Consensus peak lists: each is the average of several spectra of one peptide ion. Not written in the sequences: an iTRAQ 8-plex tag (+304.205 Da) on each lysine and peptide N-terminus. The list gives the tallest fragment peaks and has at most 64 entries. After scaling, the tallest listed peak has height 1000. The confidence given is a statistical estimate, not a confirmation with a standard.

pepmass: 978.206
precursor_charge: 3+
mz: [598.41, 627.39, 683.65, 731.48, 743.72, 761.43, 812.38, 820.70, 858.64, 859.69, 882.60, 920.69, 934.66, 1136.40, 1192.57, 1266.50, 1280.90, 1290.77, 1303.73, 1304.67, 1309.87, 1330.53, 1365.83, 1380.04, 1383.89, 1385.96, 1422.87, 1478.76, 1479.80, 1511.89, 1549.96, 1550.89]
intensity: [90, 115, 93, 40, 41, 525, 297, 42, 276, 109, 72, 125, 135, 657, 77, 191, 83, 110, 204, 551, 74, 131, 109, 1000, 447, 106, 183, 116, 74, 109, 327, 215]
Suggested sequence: GASFAVADATLLGAPVESLTLNQQVR
Match confidence: possible, 60%
Fragment matches:
598.41,b10(2+)
627.39,y5-NH3
858.64,y7
859.69,y7 M+1
1136.40,b21-H2O(2+)
1266.50,b23(2+)
1280.90,a11
1290.77,b11-H2O
1330.53,b24(2+)
1365.83,y12-H2O
1380.04,b25(2+)
1383.89,y12
1478.76,b13
1479.80,b13 M+1
1511.89,y14
1549.96,b14
1550.89,b14 M+1

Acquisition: Sampled organism(s): Arabidopsis thaliana. Fragmentation was carried out by CID. The fragment scans are low resolution (about ±0.5 m/z).